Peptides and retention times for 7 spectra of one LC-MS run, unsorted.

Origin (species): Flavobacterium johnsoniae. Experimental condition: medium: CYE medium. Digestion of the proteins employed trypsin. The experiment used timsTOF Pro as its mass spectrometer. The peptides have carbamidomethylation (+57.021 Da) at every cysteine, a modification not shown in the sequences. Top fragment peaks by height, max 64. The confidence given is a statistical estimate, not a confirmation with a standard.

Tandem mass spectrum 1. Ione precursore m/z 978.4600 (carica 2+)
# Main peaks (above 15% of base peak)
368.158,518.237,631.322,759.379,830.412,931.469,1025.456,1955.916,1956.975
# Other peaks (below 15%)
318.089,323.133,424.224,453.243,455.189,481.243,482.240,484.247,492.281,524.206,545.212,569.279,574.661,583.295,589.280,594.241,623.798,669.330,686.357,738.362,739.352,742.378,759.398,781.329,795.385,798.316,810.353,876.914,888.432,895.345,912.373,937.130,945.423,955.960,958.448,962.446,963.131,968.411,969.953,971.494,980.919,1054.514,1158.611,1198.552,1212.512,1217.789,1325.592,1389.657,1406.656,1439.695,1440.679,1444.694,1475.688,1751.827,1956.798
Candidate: GFYISDDNITAQLPDMR (99%)
Peak assignments:
518.237,y4
1955.916,p
931.469,y8
759.379,y6
631.322,y5
1025.456,b9
830.412,y7
368.158,b3
1751.827,y15
481.243,b4
895.345,b8-NH3
1475.688,y13
798.316,b7
969.953,p-NH3²⁺
912.373,b8
1158.611,y10
424.224,FYI internal
1325.592,b12
tR = 74.4 min

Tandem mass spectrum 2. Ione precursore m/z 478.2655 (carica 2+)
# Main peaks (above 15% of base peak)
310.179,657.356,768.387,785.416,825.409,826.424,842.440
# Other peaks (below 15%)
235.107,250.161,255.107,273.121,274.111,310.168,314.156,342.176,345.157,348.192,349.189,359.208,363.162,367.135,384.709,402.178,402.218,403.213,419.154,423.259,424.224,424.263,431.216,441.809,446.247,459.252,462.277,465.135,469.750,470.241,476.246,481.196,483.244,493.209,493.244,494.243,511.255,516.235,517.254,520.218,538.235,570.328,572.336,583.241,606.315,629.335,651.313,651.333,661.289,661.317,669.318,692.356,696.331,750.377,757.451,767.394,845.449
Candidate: LGQSFLYK (99%)
Peak assignments:
842.440,y7
785.416,y6
657.356,y5
825.409,y7-NH3
310.179,y2
768.387,y6-NH3
476.246,QSFL internal
511.255,SFLY internal
348.192,SFL internal
423.259,y3
273.121,GQS internal
570.328,y4
469.750,p-NH3²⁺
255.107,GQS-H2O internal
235.107,SF internal
424.224,FLY internal
629.335,b6-NH3
tR = 43.3 min

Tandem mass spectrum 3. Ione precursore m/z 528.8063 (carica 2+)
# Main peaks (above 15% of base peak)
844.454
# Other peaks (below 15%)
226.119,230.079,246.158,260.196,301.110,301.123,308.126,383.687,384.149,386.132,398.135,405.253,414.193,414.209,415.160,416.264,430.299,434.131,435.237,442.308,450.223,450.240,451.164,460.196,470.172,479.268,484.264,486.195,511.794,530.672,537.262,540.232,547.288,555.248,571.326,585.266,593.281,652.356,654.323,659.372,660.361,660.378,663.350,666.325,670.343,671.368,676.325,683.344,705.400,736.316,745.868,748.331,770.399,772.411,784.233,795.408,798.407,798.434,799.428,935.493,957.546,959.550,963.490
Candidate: VIGQNDAVLK (99%)
Peak assignments:
844.454,y8
479.268,y9²⁺
957.546,y9
770.399,y7-NH3
260.196,y2
430.299,y4
414.209,y8-NH3²⁺
659.372,y6
tR = 28.7 min

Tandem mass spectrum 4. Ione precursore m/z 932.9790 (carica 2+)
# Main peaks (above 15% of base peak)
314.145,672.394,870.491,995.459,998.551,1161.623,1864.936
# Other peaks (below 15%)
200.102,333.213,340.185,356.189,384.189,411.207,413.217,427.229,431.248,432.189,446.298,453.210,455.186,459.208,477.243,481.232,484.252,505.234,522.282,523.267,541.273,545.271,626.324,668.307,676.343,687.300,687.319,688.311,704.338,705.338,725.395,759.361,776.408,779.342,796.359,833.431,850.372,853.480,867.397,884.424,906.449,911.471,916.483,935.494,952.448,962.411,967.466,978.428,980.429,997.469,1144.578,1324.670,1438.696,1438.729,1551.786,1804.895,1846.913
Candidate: AQNIGGYYQPTPELVSK (99%)
Peak assignments:
1864.936,p
870.491,y8
998.551,y9
672.394,y6
1161.623,y10
314.145,b3
995.459,b9
1438.729,y13
427.229,b4
867.397,b8
776.408,y14²⁺
484.252,b5
978.428,b9-NH3
446.298,y4
850.372,b8-NH3
541.273,b6
340.185,PEL internal
967.466,a9
833.431,y15²⁺
676.343,a7
687.319,b7-NH3
704.338,b7
853.480,y8-NH3
200.102,b2
1324.670,y11
413.217,QNIG internal
333.213,y3
523.267,b6-H2O
1144.578,y10-NH3
1551.786,y14
tR = 54.8 min

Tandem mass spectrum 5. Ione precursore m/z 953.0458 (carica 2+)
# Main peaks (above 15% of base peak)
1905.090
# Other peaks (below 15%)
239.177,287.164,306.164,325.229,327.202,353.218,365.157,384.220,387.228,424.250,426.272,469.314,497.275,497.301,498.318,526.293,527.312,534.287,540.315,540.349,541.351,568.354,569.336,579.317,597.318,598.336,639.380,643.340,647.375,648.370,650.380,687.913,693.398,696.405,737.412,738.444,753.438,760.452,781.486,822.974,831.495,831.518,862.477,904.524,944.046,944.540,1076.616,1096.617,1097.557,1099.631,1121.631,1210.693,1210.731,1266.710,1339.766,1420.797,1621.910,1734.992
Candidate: VALGGVAAGIGAHAILSNVSK (99%)
Peak assignments:
1905.090,p
534.287,y5
1096.617,y11
944.540,p-NH3²⁺
639.380,b8
1734.992,y19
1266.710,y13
497.301,b6
696.405,b9
1621.910,y18
327.202,LGGV internal
647.375,y6
831.495,y8
568.354,b7
760.452,y7
944.046,p-H2O²⁺
469.314,a6
540.349,a7
tR = 70.1 min

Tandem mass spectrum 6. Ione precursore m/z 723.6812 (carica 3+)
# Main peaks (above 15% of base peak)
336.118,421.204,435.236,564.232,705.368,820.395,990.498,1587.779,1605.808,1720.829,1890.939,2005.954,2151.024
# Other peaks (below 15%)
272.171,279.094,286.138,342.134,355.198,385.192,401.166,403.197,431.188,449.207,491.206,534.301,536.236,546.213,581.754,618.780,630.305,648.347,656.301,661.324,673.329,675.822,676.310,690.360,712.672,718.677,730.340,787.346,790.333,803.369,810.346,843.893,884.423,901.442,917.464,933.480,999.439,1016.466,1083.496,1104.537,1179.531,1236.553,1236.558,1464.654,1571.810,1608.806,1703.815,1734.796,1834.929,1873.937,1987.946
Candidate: YDGLDPEKFNGIDGNVYPR (99%)
Peak assignments:
820.395,y7
1605.808,y14
1720.829,y15
1890.939,y17
705.368,y6
564.232,b5
2005.954,y18
435.236,y3
1587.779,y14-H2O
336.118,b3
990.498,y9
279.094,b2
648.347,y5
1464.654,b13
1236.553,b11
534.301,y4
449.207,b4
355.198,PEK internal
1703.815,y15-NH3
803.369,y7-NH3
286.138,DGL internal
272.171,y2
1873.937,y17-NH3
933.480,y8
618.780,b11²⁺
546.213,b5-H2O
401.166,DGLD internal
1987.946,y18-H2O
690.360,y12²⁺
1104.537,y10
673.329,PEKFNG internal
1734.796,b16
536.236,a5
1179.531,b10
790.333,b7
581.754,b10-NH3²⁺
917.464,y16²⁺
431.188,b4-H2O
tR = 63.4 min

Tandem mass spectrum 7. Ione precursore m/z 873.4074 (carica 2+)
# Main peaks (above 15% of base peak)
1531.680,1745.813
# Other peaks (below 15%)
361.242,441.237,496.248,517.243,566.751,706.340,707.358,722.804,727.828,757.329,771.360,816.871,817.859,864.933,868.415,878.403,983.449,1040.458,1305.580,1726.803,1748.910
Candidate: LTPEHQGDPQFSDFK (99%)
Peak assignments:
1745.813,p
1531.680,y13
868.415,y7
1305.580,y11
878.403,b8
983.449,y8
1040.458,y9
816.871,y14²⁺
706.340,b6
771.360,y6
441.237,b4
757.329,y13-H2O²⁺
496.248,y4
tR = 37.6 min